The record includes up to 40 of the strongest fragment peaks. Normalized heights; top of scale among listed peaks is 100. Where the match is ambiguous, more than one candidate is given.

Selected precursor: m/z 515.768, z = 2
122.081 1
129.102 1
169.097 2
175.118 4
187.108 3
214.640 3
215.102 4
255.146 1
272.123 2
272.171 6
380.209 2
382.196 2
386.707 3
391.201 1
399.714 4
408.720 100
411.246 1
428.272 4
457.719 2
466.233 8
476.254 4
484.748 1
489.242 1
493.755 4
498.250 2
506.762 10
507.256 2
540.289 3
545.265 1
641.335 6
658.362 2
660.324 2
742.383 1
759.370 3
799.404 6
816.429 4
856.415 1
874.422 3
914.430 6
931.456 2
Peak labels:
  175.118 y1 +R
  272.171 y2 +P
  428.272 y3 +R
  658.362 y5 +TE
  380.209 y6++ +T
  816.429 y7 +G
  408.720 y7++
  931.456 y8 +D
  466.233 y8++
  215.102 b2 +VD
  272.123 b3 +G
  759.370 b7
  856.415 b8 +P
  255.146 y2-NH3
  411.246 y3-NH3
  540.289 y4-NH3
  641.335 y5-NH3
  742.383 y6-NH3
  799.404 y7-NH3
  399.714 y7-H2O++
  914.430 y8-NH3
  457.719 y8-NH3++
  187.108 a2
  506.762 precursor-H2O++
  507.256 precursor-NH3++
Likeliest peptide: VDGTTERPR (secure)
Calculated monoisotopic mass: 1029.5203 Da | Bonds covered: 7 of 8 | Protein: Large ribosomal subunit protein uL18c (KIW84_010377, A0A9D5BBD9) | Species: Pisum sativum | Precursor neutral mass: 1029.521 Da | Order not fixed by the main ion series: T5-E6

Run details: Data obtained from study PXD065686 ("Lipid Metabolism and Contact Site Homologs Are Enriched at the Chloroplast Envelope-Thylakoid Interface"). The sample derives from Lathyrus oleraceus. Sample conditions: material: chloroplast membrane fraction; extract: sucrose gradient membrane fraction, in-gel tryptic digest. Peptides were produced with trypsin as the protease. Acquisition instrument: Orbitrap Eclipse.